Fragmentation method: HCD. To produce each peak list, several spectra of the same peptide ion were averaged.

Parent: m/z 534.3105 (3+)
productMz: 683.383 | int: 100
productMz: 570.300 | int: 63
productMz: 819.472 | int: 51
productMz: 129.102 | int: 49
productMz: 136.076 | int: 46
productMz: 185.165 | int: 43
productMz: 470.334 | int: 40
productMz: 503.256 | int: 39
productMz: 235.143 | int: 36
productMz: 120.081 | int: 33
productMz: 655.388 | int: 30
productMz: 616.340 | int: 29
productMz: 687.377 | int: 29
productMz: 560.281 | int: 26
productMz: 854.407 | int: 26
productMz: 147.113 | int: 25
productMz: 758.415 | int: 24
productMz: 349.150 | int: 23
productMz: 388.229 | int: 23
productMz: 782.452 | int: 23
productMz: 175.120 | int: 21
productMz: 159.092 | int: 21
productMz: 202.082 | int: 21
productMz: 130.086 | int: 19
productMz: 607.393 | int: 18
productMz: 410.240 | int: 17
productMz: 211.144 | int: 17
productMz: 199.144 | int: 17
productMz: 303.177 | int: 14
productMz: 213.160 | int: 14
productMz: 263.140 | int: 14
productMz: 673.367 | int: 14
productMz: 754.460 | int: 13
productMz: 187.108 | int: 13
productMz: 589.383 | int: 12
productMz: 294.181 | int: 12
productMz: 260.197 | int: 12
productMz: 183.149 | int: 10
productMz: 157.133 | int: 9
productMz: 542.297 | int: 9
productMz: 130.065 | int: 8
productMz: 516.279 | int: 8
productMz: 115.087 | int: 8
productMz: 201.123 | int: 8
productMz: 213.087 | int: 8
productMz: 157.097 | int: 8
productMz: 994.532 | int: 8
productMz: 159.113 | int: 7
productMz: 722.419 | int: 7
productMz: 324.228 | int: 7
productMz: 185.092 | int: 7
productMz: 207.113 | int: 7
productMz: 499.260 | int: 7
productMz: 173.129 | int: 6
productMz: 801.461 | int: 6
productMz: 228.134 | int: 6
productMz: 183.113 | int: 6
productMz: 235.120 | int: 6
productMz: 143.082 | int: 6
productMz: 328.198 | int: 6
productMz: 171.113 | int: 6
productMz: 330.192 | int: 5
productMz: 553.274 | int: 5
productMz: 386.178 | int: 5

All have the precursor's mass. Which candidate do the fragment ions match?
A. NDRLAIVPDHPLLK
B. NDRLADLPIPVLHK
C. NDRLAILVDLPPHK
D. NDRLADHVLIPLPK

Candidate A, NDRLAIVPDHPLLK. Counting the matched b and y ions gives 13 for A, 4 for B, 5 for C and 4 for D.

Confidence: very high
Matched peaks: 129.102 [y(1)-H2O] | 130.086 [y(1)-NH3] | 147.113 [y(1)] | 202.082 [a(2)] | 260.197 [y(2)] | 324.228 [internal PLL] | 386.178 [b(3)] | 410.240 [y(7) 2+] | 470.334 [y(4)] | 499.260 [b(4)] | 542.297 [a(5)] | 553.274 [b(5)-NH3] | 560.281 [internal PDHPL] | 570.300 [b(5)] | 607.393 [y(5)] | 655.388 [a(6)] | 673.367 [internal PDHPLL] | 683.383 [b(6)] | 722.419 [y(6)] | 754.460 [a(7)] | 782.452 [b(7)] | 801.461 [y(7)-H2O] | 819.472 [y(7)] | 994.532 [b(9)]